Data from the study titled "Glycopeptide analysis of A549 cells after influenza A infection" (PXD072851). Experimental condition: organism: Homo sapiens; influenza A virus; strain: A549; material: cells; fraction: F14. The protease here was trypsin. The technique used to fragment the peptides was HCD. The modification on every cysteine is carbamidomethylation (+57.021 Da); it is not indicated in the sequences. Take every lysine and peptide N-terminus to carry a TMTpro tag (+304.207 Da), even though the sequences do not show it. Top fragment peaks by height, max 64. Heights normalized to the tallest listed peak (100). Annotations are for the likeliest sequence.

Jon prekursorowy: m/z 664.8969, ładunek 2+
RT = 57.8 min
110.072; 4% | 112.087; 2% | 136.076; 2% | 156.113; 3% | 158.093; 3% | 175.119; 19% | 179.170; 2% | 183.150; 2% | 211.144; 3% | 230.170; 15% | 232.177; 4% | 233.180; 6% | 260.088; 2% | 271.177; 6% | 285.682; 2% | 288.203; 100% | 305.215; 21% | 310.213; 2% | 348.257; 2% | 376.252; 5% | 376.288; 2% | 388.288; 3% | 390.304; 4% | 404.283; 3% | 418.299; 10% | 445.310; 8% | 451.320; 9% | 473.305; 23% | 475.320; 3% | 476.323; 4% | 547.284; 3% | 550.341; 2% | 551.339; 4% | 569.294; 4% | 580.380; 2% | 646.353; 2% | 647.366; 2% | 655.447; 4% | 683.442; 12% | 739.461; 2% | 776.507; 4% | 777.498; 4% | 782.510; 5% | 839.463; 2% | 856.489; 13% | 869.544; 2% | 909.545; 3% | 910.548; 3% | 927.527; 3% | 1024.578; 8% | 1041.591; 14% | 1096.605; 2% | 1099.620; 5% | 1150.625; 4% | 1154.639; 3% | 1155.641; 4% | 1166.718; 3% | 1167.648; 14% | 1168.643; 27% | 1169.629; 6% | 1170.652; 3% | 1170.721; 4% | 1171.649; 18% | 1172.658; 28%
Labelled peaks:
175.119,y1 +R
288.203,y2 +L
547.284,y5 +SGD
646.353,y6 +V
856.489,y8 +PL
927.527,y9 +A
473.305,b2 +PA
683.442,b4 +PL
782.510,b5 +V
869.544,b6 +S
1041.591,b8 +GD
158.093,y1-17
271.177,y2-17
839.463,y8-17
445.310,a2
655.447,a4
183.150,internal-PL-28
211.144,internal-PL
260.088,internal-SGD
310.213,internal-PLV
569.294,internal-PLVSGD
112.087,imm R-17
305.215,cleaved tag
Call: PAPLVSGDLR, 0.99
PTMs: only the fixed ones; Molecular formula: C53[13C]7H102N14[15N]2O17; Error: +0.6 ppm; Bonds covered: 7 of 9; Source protein: Rab11 family-interacting protein 1 (RAB11FIP1, Q6WKZ4); Residues the ladder does not order: P3-L4, G7-D8